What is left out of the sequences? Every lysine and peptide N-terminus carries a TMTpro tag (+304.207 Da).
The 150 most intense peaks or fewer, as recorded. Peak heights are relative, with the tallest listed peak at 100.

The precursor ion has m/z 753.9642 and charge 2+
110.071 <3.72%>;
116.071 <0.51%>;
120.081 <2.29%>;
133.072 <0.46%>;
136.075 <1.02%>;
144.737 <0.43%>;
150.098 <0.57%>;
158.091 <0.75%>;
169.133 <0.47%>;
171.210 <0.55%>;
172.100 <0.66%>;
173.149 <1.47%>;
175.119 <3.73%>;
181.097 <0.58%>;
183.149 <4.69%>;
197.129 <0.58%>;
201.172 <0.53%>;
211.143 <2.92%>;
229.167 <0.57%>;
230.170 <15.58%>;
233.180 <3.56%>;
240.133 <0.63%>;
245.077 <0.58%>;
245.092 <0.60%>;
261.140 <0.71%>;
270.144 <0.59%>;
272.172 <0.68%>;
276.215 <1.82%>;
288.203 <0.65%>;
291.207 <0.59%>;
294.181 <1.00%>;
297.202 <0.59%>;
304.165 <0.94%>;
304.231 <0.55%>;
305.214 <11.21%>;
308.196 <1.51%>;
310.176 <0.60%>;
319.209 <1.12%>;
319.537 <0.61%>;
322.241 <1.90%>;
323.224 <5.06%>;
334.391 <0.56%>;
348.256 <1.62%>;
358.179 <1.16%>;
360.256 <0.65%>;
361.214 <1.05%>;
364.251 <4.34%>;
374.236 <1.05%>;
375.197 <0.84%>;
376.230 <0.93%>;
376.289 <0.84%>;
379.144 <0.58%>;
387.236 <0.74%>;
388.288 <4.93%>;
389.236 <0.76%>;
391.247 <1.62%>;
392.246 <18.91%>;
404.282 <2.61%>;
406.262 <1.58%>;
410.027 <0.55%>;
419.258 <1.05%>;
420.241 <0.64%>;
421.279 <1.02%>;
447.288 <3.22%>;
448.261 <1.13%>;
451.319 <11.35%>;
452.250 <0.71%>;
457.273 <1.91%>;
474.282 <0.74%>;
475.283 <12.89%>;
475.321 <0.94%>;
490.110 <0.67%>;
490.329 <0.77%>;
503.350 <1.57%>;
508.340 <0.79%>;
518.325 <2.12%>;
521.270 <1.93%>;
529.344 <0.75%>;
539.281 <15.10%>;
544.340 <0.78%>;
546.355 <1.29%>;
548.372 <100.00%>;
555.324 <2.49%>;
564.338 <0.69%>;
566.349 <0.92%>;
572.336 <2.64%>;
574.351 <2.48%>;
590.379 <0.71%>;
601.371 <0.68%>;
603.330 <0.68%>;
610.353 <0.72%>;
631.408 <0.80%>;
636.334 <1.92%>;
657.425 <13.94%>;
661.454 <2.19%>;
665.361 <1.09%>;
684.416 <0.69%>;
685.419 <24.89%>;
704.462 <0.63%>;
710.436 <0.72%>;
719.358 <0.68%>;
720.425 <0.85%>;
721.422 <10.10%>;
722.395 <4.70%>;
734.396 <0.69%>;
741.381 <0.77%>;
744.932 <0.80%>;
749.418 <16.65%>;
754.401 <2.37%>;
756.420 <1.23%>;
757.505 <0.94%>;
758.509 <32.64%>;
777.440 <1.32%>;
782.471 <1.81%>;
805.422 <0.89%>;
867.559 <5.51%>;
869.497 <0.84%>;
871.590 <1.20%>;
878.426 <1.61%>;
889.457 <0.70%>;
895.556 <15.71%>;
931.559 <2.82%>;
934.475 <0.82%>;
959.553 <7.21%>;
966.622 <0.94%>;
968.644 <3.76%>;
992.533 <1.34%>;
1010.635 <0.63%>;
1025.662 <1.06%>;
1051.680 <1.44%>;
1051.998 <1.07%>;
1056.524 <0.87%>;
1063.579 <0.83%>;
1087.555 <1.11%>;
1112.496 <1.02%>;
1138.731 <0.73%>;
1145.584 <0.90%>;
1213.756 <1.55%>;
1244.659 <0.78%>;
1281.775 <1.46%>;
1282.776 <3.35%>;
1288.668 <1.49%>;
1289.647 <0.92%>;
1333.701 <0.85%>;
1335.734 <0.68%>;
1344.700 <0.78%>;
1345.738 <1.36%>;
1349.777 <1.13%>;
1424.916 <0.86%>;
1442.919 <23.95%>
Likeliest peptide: SM(ox)PIPIPK
Chance of being right: 99%
Modifications: oxidation on M2 | Formula: C57[13C]14H121N11[15N]4O17S | Calculated mass: 1505.9137 Da | Precursor mass error: +0.1 ppm | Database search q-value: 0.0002 | Protein: Specifically androgen-regulated gene protein (Sarg, Q8BI29) | Taxon: Mus musculus | Neutral mass: 1505.914 Da | Order taken from the database: none
Labelled peaks:
y1	451.32
y2	548.37
y3	661.45
y4	758.51
y5	871.59
y6	968.64
b1	392.25
b2	539.28
b3	636.33
b4	749.42
b6	959.55
y7-CH4SO	1051.68
b2-CH4SO	475.28
b2-H2O	521.27
b3-CH4SO	572.34
b4-CH4SO	685.42
b5-CH4SO	782.47
b6-CH4SO	895.56
a1	364.25
a4	721.42
a6	931.56
int PI-CO	183.15
int PI	211.14
int PIP	308.20
int M(ox)PI	358.18
int PIPI	421.28
whole tag	305.21

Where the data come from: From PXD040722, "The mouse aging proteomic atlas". This one is from Mus musculus. The sample: strain: C57BL/6J; genotype: wild type; mixed in run: ages 6, 15, 24 and 30 months. Digestion: trypsin. Note that the instrument was Orbitrap Fusion Lumos.